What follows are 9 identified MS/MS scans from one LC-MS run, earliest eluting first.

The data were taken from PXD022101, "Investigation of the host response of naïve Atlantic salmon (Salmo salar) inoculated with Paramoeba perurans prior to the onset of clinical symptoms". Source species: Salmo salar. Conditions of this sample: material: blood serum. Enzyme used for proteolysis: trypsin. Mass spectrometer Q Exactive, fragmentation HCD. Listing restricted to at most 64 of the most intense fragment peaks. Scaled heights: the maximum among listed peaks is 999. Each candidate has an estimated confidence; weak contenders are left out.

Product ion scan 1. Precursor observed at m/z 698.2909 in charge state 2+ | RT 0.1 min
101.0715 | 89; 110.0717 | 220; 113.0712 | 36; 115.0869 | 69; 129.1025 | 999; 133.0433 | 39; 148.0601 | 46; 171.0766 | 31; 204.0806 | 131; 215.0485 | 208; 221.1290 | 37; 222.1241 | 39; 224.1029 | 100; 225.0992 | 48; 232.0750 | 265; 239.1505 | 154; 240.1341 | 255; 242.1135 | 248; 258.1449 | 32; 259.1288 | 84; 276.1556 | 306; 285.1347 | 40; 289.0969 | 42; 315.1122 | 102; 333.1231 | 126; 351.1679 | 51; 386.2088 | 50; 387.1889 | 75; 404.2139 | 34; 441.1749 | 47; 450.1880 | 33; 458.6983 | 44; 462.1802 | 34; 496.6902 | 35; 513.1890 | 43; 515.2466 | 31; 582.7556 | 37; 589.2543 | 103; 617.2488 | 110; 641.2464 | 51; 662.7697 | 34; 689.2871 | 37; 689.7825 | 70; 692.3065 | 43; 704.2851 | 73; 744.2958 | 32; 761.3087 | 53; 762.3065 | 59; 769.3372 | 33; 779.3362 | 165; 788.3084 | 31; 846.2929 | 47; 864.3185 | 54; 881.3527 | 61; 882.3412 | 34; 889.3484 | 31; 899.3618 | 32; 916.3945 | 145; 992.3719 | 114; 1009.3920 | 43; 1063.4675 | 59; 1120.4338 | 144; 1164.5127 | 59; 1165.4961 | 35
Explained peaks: 101.0715 is imm Q, 110.0717 is imm H, 133.0433 is imm C(cam), 148.0601 is y1, 204.0806 is a2, 225.0992 is int HS, 232.0750 is b2, 258.1449 is y2-H2O, 259.1288 is y2-NH3, 276.1556 is y2, 285.1347 is int FH, 289.0969 is int C[Carbamidomethyl]Q, 315.1122 is b3-H2O, 333.1231 is b3, 386.2088 is y3-H2O, 387.1889 is y3-NH3, 404.2139 is y3, 450.1880 is y7-NH3(2+), 458.6983 is y7(2+), 462.1802 is b4-H2O, 496.6902 is b8(2+), 513.1890 is int HSC[Carbamidomethyl]Q, 515.2466 is y4-NH3, 582.7556 is y9(2+), 589.2543 is a5, 617.2488 is b5, 662.7697 is y10(2+), 689.2871 is prec-H2O(2+), 689.7825 is prec-NH3(2+), 692.3065 is y5, 704.2851 is b6, 762.3065 is y6-NH3, 779.3362 is y6, 846.2929 is b7-H2O, 864.3185 is b7, 899.3618 is y7-NH3, 916.3945 is y7, 992.3719 is b8, 1063.4675 is y8, 1120.4338 is b9, 1164.5127 is y9
What it could be:
#1 AC[Carbamidomethyl]TFHSC[Carbamidomethyl]QQKE, probability 0.99

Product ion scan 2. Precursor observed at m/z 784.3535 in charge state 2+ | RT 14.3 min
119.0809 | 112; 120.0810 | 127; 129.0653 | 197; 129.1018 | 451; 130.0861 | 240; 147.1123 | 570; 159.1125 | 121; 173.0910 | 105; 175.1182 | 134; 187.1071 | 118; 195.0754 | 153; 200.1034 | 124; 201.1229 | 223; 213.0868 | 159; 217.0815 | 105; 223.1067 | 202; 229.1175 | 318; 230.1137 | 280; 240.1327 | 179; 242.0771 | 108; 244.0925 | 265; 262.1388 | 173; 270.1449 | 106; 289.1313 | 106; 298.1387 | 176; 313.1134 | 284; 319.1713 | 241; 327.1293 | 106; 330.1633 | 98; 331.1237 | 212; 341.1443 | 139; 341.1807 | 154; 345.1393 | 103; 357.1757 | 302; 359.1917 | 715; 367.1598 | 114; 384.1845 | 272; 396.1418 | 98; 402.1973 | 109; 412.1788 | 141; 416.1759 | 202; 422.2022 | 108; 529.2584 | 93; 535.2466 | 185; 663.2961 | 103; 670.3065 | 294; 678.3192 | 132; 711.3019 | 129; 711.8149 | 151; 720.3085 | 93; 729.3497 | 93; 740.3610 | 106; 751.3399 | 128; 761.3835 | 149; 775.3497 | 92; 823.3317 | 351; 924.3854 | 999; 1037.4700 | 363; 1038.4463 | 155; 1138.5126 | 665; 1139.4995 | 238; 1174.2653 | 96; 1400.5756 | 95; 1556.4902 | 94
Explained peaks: 129.0653 is b2, 175.1182 is y1, 244.0925 is b3, 313.1134 is b4-H2O, 319.1713 is y3, 327.1293 is int QSE-H2O, 331.1237 is b4, 345.1393 is int QSE, 535.2466 is y5, 663.2961 is y6, 711.8149 is y13-NH3(2+), 775.3497 is prec-H2O(2+), 823.3317 is y7, 924.3854 is y8, 1037.4700 is y9, 1138.5126 is y10
What it could be:
#1 AGDSVTITC[Carbamidomethyl]QSESGR, probability 0.99

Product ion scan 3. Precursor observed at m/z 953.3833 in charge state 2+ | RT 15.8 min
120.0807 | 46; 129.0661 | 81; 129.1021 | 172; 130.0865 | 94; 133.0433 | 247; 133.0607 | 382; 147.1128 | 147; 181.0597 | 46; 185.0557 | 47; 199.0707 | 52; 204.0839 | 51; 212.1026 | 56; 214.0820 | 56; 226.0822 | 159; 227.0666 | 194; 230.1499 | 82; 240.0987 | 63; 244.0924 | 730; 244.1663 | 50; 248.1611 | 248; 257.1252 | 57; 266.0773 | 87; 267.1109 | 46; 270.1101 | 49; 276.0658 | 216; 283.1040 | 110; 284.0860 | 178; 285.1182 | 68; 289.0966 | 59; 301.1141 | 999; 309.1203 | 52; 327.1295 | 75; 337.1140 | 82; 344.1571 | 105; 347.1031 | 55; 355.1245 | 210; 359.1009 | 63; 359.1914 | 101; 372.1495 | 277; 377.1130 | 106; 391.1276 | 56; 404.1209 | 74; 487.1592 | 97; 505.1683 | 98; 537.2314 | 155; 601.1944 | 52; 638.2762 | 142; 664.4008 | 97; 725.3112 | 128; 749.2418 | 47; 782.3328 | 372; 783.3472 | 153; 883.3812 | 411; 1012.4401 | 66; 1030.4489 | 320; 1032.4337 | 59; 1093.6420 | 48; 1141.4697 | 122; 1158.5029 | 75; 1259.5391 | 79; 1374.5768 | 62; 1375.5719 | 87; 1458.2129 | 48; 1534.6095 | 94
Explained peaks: 120.0807 is imm F, 129.0661 is int GA, 129.1021 is y1-H2O, 130.0865 is y1-NH3, 133.0433 is imm C(cam), 147.1128 is y1, 226.0822 is b2-H2O, 227.0666 is b2-NH3, 230.1499 is y2-H2O, 244.0924 is b2, 248.1611 is y2, 257.1252 is int QGA, 276.0658 is int C[Carbamidomethyl]D, 283.1040 is b3-H2O, 284.0860 is b3-NH3, 289.0966 is int GAC[Carbamidomethyl], 301.1141 is b3, 344.1571 is a4, 347.1031 is int AC[Carbamidomethyl]D, 355.1245 is b4-NH3, 359.1009 is int C[Carbamidomethyl]DT-H2O, 359.1914 is y3-H2O, 372.1495 is b4, 377.1130 is int C[Carbamidomethyl]DT, 391.1276 is int TC[Carbamidomethyl]E, 404.1209 is int GAC[Carbamidomethyl]D, 505.1683 is int C[Carbamidomethyl]DTQ, 537.2314 is y4, 638.2762 is y5, 725.3112 is y6, 782.3328 is y7, 883.3812 is y8, 1012.4401 is y9-H2O, 1030.4489 is y9, 1141.4697 is y10-NH3, 1158.5029 is y10, 1259.5391 is y11, 1374.5768 is y12, 1375.5719 is y12 M+1, 1534.6095 is y13
What it could be:
#1 DQGAC[Carbamidomethyl]DTQFTGSTC[Carbamidomethyl]ETK, probability 0.99

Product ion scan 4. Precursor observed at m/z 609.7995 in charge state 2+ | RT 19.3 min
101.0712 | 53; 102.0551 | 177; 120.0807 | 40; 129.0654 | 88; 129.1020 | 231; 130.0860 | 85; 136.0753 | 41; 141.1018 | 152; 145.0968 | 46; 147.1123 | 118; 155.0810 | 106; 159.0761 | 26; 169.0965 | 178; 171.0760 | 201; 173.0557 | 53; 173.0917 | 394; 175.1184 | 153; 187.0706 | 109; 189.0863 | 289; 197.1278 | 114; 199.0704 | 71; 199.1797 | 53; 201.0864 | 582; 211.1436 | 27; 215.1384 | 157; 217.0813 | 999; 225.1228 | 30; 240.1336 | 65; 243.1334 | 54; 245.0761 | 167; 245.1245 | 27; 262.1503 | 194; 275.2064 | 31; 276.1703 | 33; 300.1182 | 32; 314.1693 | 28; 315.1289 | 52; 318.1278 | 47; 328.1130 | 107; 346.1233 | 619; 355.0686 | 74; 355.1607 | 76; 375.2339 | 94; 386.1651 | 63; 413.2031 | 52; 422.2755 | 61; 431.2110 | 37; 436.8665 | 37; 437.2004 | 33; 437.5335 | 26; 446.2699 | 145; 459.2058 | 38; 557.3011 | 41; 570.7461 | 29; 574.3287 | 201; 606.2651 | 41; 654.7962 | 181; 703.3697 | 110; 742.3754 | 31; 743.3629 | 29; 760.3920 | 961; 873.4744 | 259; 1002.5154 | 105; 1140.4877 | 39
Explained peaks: 101.0712 is imm Q, 102.0551 is imm E, 159.0761 is int GE-CO, 175.1184 is y1, 187.0706 is int GE, 189.0863 is a2, 199.0704 is b2-H2O, 215.1384 is int EI-CO, 217.0813 is b2, 225.1228 is int EI-H2O, 243.1334 is int EI, 245.0761 is int DE, 245.1245 is y2-NH3, 262.1503 is y2, 315.1289 is int GEQ, 318.1278 is a3, 328.1130 is b3-H2O, 346.1233 is b3, 375.2339 is y3, 386.1651 is int GEQA, 431.2110 is a4, 446.2699 is y4, 459.2058 is b4, 557.3011 is y5-NH3, 574.3287 is y5, 703.3697 is y6, 742.3754 is y7-H2O, 743.3629 is y7-NH3, 760.3920 is y7, 873.4744 is y8, 1002.5154 is y9
What it could be:
#1 TDEIGEQALSR, probability 0.99

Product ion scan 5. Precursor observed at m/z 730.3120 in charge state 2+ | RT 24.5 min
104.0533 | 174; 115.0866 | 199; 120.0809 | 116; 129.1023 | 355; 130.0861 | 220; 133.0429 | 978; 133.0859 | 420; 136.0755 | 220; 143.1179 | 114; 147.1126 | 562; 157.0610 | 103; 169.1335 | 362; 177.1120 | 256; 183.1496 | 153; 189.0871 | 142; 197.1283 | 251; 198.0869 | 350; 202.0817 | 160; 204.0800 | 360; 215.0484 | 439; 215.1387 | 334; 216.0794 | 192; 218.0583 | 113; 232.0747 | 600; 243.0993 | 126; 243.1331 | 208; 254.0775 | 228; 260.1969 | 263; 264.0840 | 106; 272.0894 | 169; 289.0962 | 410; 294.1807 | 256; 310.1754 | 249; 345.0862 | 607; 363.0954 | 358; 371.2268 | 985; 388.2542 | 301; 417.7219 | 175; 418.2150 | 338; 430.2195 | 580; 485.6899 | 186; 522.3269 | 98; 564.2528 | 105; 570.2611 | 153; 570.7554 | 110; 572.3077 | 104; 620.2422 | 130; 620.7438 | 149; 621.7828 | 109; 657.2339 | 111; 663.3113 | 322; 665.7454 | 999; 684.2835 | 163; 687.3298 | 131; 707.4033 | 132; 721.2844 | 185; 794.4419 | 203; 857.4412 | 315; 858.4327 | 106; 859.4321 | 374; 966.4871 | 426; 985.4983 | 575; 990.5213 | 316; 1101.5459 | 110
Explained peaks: 104.0533 is imm M, 129.1023 is y1-H2O, 130.0861 is y1-NH3, 133.0429 is imm C(cam), 136.0755 is imm Y, 147.1126 is y1, 260.1969 is y2, 345.0862 is b3-H2O, 363.0954 is b3, 522.3269 is y4, 707.4033 is y7, 794.4419 is y8, 966.4871 is y10
What it could be:
#1 DSC[Carbamidomethyl]MGDSGGAYVLK, probability 0.99

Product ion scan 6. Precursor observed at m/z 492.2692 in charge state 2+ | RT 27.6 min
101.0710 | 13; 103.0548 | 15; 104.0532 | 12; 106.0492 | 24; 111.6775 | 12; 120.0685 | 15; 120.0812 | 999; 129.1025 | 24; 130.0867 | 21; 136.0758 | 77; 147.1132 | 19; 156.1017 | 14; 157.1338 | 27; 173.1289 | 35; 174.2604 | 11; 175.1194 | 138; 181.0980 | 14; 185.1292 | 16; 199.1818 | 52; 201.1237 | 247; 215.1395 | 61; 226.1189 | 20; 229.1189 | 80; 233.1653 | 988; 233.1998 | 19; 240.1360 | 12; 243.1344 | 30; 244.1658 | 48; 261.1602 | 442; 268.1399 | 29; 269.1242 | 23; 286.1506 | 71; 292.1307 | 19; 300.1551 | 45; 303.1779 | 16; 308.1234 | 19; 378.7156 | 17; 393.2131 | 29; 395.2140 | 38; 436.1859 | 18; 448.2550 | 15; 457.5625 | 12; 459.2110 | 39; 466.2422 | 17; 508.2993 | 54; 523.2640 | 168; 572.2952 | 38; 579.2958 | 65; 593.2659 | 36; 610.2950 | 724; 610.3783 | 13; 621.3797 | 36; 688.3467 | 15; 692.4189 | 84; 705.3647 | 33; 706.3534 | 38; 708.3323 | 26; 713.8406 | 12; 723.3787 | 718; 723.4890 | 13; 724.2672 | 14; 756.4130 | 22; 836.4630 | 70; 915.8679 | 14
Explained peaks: 101.0710 is imm Q, 120.0812 is imm F, 136.0758 is imm Y, 173.1289 is int IS-CO, 175.1194 is y1, 201.1237 is int IS, 233.1653 is a2, 261.1602 is b2, 286.1506 is y2-NH3, 292.1307 is int YQ, 303.1779 is y2, 308.1234 is int SGY, 436.1859 is int SGYQ, 466.2422 is y3, 523.2640 is y4, 593.2659 is y5-NH3, 610.2950 is y5, 705.3647 is y6-H2O, 706.3534 is y6-NH3, 723.3787 is y6, 836.4630 is y7
What it could be:
#1 FLISGYQR, probability 0.99

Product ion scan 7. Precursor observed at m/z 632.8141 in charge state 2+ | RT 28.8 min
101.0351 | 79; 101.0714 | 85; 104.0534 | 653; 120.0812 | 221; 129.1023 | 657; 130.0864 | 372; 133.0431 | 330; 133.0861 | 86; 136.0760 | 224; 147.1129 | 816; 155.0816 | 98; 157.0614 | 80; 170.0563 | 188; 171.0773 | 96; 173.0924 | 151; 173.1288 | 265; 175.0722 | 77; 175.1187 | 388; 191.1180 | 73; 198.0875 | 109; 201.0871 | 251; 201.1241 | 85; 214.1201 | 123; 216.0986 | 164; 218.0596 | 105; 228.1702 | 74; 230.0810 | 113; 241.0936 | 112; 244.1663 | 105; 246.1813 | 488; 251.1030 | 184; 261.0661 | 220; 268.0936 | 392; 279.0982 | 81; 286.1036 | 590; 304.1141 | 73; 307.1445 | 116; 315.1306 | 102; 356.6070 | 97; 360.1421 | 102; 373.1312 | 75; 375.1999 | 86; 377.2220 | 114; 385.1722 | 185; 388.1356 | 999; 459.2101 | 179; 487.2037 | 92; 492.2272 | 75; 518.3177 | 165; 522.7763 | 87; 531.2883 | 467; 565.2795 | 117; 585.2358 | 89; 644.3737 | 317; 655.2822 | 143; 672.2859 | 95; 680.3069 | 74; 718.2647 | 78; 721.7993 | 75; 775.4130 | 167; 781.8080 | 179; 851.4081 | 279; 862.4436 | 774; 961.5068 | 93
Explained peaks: 104.0534 is imm M, 175.0722 is a2, 175.1187 is y1, 286.1036 is b3-H2O, 304.1141 is b3, 375.1999 is y3, 385.1722 is b4-H2O, 522.7763 is y10-H2O(2+), 531.2883 is y5, 644.3737 is y6, 775.4130 is y7, 862.4436 is y8, 961.5068 is y9
What it could be:
#1 DSTVSMIGVAER, probability 0.99
Probably co-isolated: AENTPVYGQC[Carbamidomethyl]K/2 at m/z 633.79, with 147.1129 is y1, 201.0871 is b2, 307.1445 is y2, 315.1306 is b3, 492.2272 is y4, 655.2822 is y5, 851.4081 is y7

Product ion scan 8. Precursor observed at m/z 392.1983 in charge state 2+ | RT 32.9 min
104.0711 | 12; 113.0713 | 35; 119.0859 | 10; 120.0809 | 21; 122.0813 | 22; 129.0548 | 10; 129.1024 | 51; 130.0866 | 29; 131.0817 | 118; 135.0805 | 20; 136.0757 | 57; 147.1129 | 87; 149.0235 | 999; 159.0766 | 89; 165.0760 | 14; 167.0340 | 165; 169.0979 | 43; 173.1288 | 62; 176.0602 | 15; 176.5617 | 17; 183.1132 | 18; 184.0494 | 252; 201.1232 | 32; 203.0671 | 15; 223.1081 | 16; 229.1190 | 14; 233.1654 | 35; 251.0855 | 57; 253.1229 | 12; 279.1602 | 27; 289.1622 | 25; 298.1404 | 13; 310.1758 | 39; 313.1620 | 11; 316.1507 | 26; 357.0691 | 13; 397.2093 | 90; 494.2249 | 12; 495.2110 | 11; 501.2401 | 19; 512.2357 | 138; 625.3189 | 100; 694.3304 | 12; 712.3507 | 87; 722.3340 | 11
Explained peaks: 129.1024 is y1-H2O, 130.0866 is y1-NH3, 131.0817 is a2, 136.0757 is imm Y, 147.1129 is y1, 159.0766 is b2, 298.1404 is int SID-H2O, 310.1758 is y2, 313.1620 is y5(2+), 316.1507 is int SID, 397.2093 is y3, 494.2249 is y4-H2O, 495.2110 is y4-NH3, 512.2357 is y4, 625.3189 is y5, 712.3507 is y6
What it could be:
#1 ASIDSYK, probability 0.99

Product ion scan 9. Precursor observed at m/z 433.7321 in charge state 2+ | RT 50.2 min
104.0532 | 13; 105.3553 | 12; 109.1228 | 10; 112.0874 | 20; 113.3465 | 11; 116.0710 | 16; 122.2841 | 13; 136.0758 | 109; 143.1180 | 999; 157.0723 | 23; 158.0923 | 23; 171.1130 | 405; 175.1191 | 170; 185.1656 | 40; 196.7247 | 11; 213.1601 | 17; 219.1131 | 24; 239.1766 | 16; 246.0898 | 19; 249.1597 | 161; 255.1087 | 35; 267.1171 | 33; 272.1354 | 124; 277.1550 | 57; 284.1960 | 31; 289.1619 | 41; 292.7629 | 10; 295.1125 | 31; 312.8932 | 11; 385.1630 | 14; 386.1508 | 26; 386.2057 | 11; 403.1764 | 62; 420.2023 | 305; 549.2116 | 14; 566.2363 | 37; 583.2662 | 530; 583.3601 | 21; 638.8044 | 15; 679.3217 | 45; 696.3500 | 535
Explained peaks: 104.0532 is imm M, 112.0874 is imm R-NH3, 136.0758 is imm Y, 143.1180 is a2, 158.0923 is y1-NH3, 171.1130 is b2, 175.1191 is y1, 185.1656 is int VI-CO, 213.1601 is int VI, 246.0898 is int MN, 249.1597 is int IY-CO, 267.1171 is int YM-CO, 272.1354 is y2-NH3, 277.1550 is int IY, 284.1960 is b3, 289.1619 is y2, 295.1125 is int YM, 403.1764 is y3-NH3, 420.2023 is y3, 566.2363 is y4-NH3, 583.2662 is y4, 679.3217 is y5-NH3, 696.3500 is y5
What it could be:
#1 AVIYMNR, probability 0.99